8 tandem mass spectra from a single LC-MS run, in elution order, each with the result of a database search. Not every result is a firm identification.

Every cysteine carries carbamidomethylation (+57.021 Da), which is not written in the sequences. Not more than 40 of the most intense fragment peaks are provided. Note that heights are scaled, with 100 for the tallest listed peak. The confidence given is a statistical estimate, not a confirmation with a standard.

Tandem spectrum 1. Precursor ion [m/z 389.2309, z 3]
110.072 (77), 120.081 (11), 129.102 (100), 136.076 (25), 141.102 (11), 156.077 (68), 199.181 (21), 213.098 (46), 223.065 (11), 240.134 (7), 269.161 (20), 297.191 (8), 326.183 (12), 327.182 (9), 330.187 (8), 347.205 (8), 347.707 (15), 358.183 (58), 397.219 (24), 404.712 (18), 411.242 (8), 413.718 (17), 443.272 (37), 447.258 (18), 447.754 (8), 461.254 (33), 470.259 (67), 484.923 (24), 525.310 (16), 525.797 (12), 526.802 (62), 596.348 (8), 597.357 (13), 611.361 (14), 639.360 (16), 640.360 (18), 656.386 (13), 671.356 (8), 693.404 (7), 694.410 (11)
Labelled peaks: [(269.161, "y2 +HL"), (397.219, "y3 +Q"), (525.310, "y4 +K"), (470.259, "y8++"), (526.802, "y9++ +L"), (461.254, "y8-H2O++"), (199.181, "a2"), (358.183, "int NRS"), (110.072, "imm(H)")]
Rank 1: ILGNRSKQHL
How sure: 0.98
Lower-ranked matches: none
Elemental formula: C50H88N18O14
Mass error: -1.6 ppm
Explained intensity: 39%
Protein's organism: Homo sapiens

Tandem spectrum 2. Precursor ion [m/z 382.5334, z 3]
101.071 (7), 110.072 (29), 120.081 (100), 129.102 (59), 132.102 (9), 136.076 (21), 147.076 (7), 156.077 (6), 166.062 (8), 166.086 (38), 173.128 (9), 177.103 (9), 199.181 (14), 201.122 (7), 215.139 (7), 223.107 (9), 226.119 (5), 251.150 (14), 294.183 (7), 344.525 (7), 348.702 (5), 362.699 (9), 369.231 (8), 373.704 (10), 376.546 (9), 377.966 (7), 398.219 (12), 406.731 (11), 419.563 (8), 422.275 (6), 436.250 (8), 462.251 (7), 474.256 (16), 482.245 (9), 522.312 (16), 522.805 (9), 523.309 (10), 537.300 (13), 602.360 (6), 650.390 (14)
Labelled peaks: [(166.086, "y1 +F"), (223.107, "y2 +G"), (251.150, "b2 +IH"), (362.699, "b6++"), (398.219, "b7++ +A"), (462.251, "b8++ +Q"), (482.245, "b9-NH3++"), (101.071, "imm(Q)"), (110.072, "imm(H)"), (120.081, "imm(F)")]
Rank 1: IHM(+15.99)RVAAQGF
How sure: 0.85
Lower-ranked matches: none
Elemental formula: C50H80N16O13S
Mass error: -2.4 ppm
Explained intensity: 42%

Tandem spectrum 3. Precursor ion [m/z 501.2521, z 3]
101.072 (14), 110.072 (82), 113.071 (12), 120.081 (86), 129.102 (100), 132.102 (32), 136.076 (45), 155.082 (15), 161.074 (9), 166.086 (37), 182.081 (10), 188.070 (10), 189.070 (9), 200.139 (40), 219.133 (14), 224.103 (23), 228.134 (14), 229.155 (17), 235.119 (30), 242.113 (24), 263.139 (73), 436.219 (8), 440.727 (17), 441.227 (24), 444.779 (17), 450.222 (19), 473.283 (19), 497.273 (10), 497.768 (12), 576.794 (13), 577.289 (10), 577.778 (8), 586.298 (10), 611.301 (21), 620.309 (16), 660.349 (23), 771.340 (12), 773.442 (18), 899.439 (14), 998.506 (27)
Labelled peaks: [(166.086, "y1 +F"), (263.139, "y2 +P"), (899.439, "b7"), (450.222, "b7++"), (998.506, "b8 +V"), (576.794, "b10++ +PG"), (620.309, "b11++ +S"), (611.301, "b11-H2O++"), (155.082, "int PG"), (224.103, "int PGS-H2O"), (242.113, "int PGS"), (101.072, "imm(Q)"), (110.072, "imm(H)"), (120.081, "imm(F)"), (136.076, "imm(Y)")]
Rank 1: VKYNEQHVPGSPF
How sure: 0.90
Lower-ranked matches: none
Elemental formula: C69H100N18O20
Mass error: -1.1 ppm
Explained intensity: 51%
Protein's organism: Homo sapiens

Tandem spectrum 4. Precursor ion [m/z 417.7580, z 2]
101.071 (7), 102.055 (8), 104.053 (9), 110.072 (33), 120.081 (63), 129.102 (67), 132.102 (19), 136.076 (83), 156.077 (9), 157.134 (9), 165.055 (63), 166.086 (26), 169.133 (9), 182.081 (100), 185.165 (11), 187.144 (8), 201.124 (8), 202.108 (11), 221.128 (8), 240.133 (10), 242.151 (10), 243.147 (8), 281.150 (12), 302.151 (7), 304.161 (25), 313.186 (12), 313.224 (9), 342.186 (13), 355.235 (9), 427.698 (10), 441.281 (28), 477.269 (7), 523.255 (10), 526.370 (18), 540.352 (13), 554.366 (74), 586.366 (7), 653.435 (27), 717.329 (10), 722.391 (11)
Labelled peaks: [(182.081, "y1 +Y"), (281.150, "y2 +V"), (313.224, "b3 +KAL"), (441.281, "b5 +GA"), (554.366, "b6 +I"), (653.435, "b7 +V"), (526.370, "a6"), (242.151, "int ALG"), (313.186, "int ALGA"), (355.235, "int LGAI"), (136.076, "imm(Y)")]
Rank 1: KALGAIVY
How sure: 0.85
Lower-ranked matches: none
Elemental formula: C40H67N9O10
Mass error: +0.4 ppm
Explained intensity: 43%
Protein's organism: Homo sapiens

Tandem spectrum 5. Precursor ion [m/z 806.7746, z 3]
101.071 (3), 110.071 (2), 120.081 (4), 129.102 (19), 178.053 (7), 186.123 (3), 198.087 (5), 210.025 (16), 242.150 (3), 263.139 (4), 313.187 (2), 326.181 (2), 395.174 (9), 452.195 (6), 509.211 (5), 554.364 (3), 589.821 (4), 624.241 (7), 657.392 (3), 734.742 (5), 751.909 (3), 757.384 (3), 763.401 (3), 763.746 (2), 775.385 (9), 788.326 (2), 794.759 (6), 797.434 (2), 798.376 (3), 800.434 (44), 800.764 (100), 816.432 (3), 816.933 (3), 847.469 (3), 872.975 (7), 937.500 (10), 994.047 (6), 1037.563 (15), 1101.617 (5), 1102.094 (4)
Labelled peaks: no ion series assigned
Rank 1: unidentified

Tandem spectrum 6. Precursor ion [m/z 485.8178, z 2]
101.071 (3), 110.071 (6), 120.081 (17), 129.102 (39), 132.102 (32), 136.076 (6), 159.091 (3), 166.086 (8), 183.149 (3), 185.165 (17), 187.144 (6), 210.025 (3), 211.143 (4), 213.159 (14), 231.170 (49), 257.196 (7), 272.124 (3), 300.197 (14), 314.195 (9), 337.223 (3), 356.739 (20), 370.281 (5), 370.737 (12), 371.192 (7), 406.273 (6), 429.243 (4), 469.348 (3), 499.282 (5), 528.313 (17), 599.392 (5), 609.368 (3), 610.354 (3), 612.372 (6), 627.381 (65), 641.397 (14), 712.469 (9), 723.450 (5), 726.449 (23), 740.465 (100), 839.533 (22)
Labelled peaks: [(132.102, "y1 +L"), (231.170, "y2 +V"), (257.196, "b2 +KK"), (429.243, "b4 +GD"), (528.313, "b5 +V"), (627.381, "b6 +V"), (314.195, "b6++"), (740.465, "b7 +I"), (370.737, "b7++"), (839.533, "b8 +V"), (213.159, "y2-H2O"), (609.368, "b6-H2O"), (610.354, "b6-NH3"), (712.469, "a7"), (272.124, "int GDV"), (371.192, "int GDVV")]
Rank 1: KKGDVVIVL
How sure: 0.95
Lower-ranked matches: none
Elemental formula: C45H83N11O12
Mass error: -1.3 ppm
Explained intensity: 61%
Protein's organism: Homo sapiens

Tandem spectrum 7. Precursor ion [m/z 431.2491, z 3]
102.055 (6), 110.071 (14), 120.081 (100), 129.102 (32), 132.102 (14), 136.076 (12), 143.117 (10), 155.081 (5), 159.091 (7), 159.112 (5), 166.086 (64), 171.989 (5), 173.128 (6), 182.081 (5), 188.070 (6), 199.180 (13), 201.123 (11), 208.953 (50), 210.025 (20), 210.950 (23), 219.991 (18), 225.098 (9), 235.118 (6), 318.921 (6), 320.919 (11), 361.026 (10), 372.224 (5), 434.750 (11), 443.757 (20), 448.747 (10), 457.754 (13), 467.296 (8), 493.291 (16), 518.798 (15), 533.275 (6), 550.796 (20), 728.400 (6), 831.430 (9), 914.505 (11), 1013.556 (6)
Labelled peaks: [(166.086, "y1 +F"), (728.400, "b6"), (914.505, "b8 +SV"), (457.754, "b8++"), (1013.556, "b9 +V"), (448.747, "b8-H2O++"), (120.081, "imm(F)")]
Rank 1: IRKNTDSVVIF
How sure: 0.85
Lower-ranked matches: none
Elemental formula: C58H98N16O17
Mass error: -3.2 ppm
Explained intensity: 34%
Protein's organism: Homo sapiens

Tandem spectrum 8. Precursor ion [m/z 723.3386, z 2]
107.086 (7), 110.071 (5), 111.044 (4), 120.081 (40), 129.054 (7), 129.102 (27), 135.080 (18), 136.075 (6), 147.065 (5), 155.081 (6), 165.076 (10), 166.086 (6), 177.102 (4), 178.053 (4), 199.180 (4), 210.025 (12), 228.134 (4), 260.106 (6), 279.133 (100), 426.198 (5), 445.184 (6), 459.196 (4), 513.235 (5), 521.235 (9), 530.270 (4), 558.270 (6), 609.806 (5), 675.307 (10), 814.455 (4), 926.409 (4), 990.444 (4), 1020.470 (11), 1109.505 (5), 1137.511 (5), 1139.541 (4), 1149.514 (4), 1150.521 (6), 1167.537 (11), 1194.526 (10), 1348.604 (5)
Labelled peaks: [(279.133, "y2 +PY"), (426.198, "y3 +F"), (1020.470, "b10"), (1167.537, "b11 +F"), (1149.514, "b11-H2O"), (1150.521, "b11-NH3"), (1139.541, "a11"), (120.081, "imm(F)"), (136.075, "imm(Y)")]
Rank 1: FKVGSGDTNNFPY
How sure: 0.55
Lower-ranked matches: none

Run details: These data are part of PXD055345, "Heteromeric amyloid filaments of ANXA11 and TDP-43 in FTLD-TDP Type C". The sample was prepared from Homo sapiens. The sample: material: prefrontal cortex, sarkosyl-insoluble filament extract; clinical group: FTLD-TDP type C; extract: sarkosyl-insoluble, chymotrypsin digest; fraction: 4. Cleaved with chymotrypsin. Fragment spectra were generated by HCD and measured on Q Exactive Plus.